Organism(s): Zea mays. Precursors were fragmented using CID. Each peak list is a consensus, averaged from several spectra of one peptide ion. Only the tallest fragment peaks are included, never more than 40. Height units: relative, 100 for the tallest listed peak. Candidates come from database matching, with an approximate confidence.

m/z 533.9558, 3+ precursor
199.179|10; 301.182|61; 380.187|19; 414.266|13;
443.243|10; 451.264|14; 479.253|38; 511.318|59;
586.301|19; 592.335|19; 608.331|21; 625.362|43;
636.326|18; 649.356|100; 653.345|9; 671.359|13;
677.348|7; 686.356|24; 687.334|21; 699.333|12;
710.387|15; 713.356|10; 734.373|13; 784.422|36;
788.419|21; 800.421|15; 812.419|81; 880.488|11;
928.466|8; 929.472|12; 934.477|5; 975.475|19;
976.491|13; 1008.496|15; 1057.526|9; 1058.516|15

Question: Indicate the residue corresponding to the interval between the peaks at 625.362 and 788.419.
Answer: The difference is 163.057, which corresponds to tyrosine (Y), residue mass 163.063.

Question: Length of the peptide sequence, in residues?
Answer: The peptide is 14 residues long.

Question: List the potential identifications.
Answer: HLEVLGYYNPLPGK
Chance of being right: 0.99

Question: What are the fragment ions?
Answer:
301.182	y3
414.266	y4
511.318	y5
625.362	y6
788.419	y7
1008.496	y9
380.187	b3
479.253	b4
592.335	b5
649.356	b6
812.419	b7
975.475	b8
608.331	y6-NH3
451.264	a4
784.422	a7
800.421	parent++
976.491	b8 isotope

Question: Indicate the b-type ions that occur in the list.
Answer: b3, b4, b5, b6, b7 and b8.

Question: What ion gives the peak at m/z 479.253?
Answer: You are looking at b4 at m/z 479.253, which corresponds to the first 4 residues (HLEV), charge 1+.

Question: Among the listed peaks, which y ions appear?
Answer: y3, y4, y5, y6, y7 and y9.

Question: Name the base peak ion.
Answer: m/z 649.356: b6, the first 6 residues (HLEVLG), charge 1+.